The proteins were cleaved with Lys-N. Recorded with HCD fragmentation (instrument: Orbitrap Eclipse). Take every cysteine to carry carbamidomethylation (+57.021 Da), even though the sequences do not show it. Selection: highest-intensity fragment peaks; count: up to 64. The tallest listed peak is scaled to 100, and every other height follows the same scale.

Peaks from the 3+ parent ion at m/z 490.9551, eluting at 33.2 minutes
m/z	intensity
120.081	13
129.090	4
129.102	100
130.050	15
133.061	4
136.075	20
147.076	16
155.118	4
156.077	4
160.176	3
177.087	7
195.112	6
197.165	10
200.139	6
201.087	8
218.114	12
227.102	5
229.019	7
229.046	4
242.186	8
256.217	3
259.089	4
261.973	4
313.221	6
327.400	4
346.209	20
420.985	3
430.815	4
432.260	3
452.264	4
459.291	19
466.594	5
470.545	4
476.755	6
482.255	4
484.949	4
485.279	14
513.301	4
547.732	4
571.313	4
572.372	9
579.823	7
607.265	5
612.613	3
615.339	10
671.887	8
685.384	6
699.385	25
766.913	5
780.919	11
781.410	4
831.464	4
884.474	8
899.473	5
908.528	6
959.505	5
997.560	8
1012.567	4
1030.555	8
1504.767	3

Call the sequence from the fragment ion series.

The neutral mass of the precursor (m/z 490.9551, 3+) is 1469.843 Da.

y series, read from the C-terminus, starting from water plus a proton (19.018):
y1 147.076: +128.058 = Q
y2 218.114: +71.038 = A
y3 346.209: +128.095 = K
y4 459.291: +113.082 = L/I
y5 572.372: +113.081 = L/I
y? 959.505: +387.133 = unidentified residues
y? 1030.555: +71.050 = A
Interval from the last y ion to the full peptide (MH+): 440.30 = unidentified residues

Stepping through the b ions from the N-terminus, beginning from a proton (1.007):
b2 242.186: +241.179 = a mass that would fit K + L/I
b3 313.221: +71.035 = A
b? 899.473: +586.252 = unidentified residues
b? 1012.567: +113.094 = L/I

b 313.221 plus y 1030.555 differs from the neutral mass plus two protons by 128.08 = K

What the steps support is [241.179]AKA[387.133]LLKAQ; they leave the rest open. Each L may be isoleucine.

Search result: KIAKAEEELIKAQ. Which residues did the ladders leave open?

KI accounts for the 241.179 gap (calc. 241.179).
EEE accounts for the 387.133 gap (calc. 387.128).
Its calculated mass is 1469.845 Da, and the precursor gives 1469.843.

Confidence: confident
Annotated peaks: 346.209 y3 | 459.291 y4 | 147.076 y1 | 130.050 y1-NH3 | 485.279 p-NH3 3+ | 218.114 y2 | 615.339 y11 2+ | 572.372 y5 | 1030.555 y9 | 201.087 y2-NH3 | 671.887 y12 2+ | 242.186 b2 | 579.823 y10 2+ | 313.221 b3 | 959.505 y8 | 899.473 b8 | 1012.567 b9 | 571.313 y10-NH3 2+ | 484.949 p-H2O 3+